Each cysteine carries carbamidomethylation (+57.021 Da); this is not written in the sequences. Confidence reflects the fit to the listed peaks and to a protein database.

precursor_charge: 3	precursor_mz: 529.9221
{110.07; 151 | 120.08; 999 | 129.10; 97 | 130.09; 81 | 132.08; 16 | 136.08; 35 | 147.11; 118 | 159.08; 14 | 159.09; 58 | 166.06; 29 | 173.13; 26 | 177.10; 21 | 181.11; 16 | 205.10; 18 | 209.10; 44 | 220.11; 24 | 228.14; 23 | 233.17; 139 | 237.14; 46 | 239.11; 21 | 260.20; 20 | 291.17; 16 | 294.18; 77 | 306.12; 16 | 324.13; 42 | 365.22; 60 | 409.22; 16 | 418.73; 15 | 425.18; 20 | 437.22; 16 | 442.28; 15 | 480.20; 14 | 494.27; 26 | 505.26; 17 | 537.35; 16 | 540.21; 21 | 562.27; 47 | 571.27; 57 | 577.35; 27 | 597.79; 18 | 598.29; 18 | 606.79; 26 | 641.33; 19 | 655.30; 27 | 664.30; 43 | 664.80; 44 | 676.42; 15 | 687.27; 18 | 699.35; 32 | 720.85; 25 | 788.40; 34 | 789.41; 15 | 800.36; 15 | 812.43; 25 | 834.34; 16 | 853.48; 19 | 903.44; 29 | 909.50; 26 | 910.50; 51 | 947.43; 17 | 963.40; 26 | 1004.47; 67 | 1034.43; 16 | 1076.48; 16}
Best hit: FLDAHTDFFEAFK 0.99
Modified residues: none; Theoretical neutral mass: 1586.7405 Da; Precursor mass error: +2.5 ppm; Share of listed intensity explained: 75%; Bonds covered: 12 of 12; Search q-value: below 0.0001; Neutral mass: 1586.744 Da; Residues whose order the peaks leave open: none
Peak labels:
{110.07; 151 imm(H) | 120.08; 999 imm(F) | 129.10; 97 y1-H2O | 130.09; 81 y1-NH3 | 132.08; 16 none | 136.08; 35 none | 147.11; 118 y1 | 159.08; 14 none | 159.09; 58 none | 166.06; 29 none | 173.13; 26 none | 177.10; 21 none | 181.11; 16 internal AH-CO | 205.10; 18 none | 209.10; 44 internal AH | 220.11; 24 none | 228.14; 23 none | 233.17; 139 a2 | 237.14; 46 none | 239.11; 21 internal HT | 260.20; 20 none | 291.17; 16 none | 294.18; 77 y2 | 306.12; 16 none | 324.13; 42 internal DAH | 365.22; 60 y3 | 409.22; 16 none | 418.73; 15 none | 425.18; 20 none | 437.22; 16 internal LDAH | 442.28; 15 none | 480.20; 14 none | 494.27; 26 y4 | 505.26; 17 none | 537.35; 16 none | 540.21; 21 none | 562.27; 47 y9-H2O^2+ | 571.27; 57 y9^2+ | 577.35; 27 none | 597.79; 18 y10-H2O^2+ | 598.29; 18 y10-H2O^2+ 13C | 606.79; 26 y10^2+ | 641.33; 19 y5 | 655.30; 27 y11-H2O^2+ | 664.30; 43 y11^2+ | 664.80; 44 y11^2+ 13C | 676.42; 15 none | 687.27; 18 none | 699.35; 32 none | 720.85; 25 y12^2+ | 788.40; 34 y6 | 789.41; 15 none | 800.36; 15 b7 | 812.43; 25 none | 834.34; 16 none | 853.48; 19 none | 903.44; 29 y7 | 909.50; 26 none | 910.50; 51 none | 947.43; 17 b8 | 963.40; 26 none | 1004.47; 67 y8 | 1034.43; 16 none | 1076.48; 16 b9-H2O}

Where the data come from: The protein sample was treated with trypsin for digestion. Which fragmentation method? HCD.